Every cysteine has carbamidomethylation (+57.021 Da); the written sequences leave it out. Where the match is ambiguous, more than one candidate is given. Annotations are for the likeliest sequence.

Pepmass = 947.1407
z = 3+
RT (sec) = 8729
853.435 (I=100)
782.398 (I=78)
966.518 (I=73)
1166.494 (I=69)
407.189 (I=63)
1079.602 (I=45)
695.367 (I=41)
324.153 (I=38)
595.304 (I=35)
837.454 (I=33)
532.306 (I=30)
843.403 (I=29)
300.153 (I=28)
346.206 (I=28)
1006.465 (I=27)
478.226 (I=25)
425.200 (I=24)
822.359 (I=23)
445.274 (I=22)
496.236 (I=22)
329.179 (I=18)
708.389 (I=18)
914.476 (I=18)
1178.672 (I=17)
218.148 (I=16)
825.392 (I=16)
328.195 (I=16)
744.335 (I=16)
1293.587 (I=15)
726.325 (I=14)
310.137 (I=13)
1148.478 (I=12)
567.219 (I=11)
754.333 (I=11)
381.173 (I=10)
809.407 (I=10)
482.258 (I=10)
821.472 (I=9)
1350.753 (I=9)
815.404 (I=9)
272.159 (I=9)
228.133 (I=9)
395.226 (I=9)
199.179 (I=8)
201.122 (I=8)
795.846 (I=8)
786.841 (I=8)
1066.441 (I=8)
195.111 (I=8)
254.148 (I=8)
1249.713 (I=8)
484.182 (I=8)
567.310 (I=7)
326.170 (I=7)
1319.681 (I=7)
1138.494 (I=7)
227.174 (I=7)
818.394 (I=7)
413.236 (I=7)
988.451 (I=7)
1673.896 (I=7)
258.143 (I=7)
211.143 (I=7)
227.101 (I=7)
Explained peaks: y2 +AK (218.148) | y3 +Q (346.206) | y4 +V (445.274) | y5 +S (532.306) | y6 +Y (695.367) | y7 +S (782.398) | y8 +A (853.435) | y9 +L (966.518) | y10 +L (1079.602) | y11 +V (1178.672) | y12 +A (1249.713) | y13 +T (1350.753) | y16 +PPE (1673.896) | y16++ (837.454) | b3 +EGI (300.153) | b4 +L (413.236) | b7 +SDE (744.335) | b8 +V (843.403) | b9 +Y (1006.465) | b10 +C (1166.494) | y2-NH3 (201.122) | y3-H2O (328.195) | y3-NH3 (329.179) | y5-NH3++ (258.143) | b4-H2O (395.226) | b5-H2O (482.258) | b7-H2O (726.325) | b8-H2O (825.392) | b9-H2O (988.451) | b10-H2O (1148.478) | a3 (272.159) | a8 (815.404) | a10 (1138.494) | PP internal (195.111) | IL-CO internal (199.179) | PE internal (227.101) | IL internal (227.174) | VQ internal (228.133) | PPE internal (324.153) | PPET internal (425.200) | YSVQ internal (478.226) | CPPE internal (484.182) | PPETA internal (496.236) | PPETAV internal (595.304)
Peptide: EGILSDEVYCPPETAVLLASYSVQAK, 0.99
Modifications: only the fixed ones | Molecular formula: C126H199N29O43S | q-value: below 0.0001 | Protein: Ezrin b (EZR, A0A671VIE1) | Species: Sparus aurata | Observed mass: 2838.400 Da | Stretches of unproven order: E1-I3, S5-E7, P11-E13, A25-K26

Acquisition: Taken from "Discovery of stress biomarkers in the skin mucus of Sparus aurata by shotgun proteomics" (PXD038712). The sample was sourced from Sparus aurata. Protease for the digest: trypsin. Measurements were performed with Q Exactive as the instrument.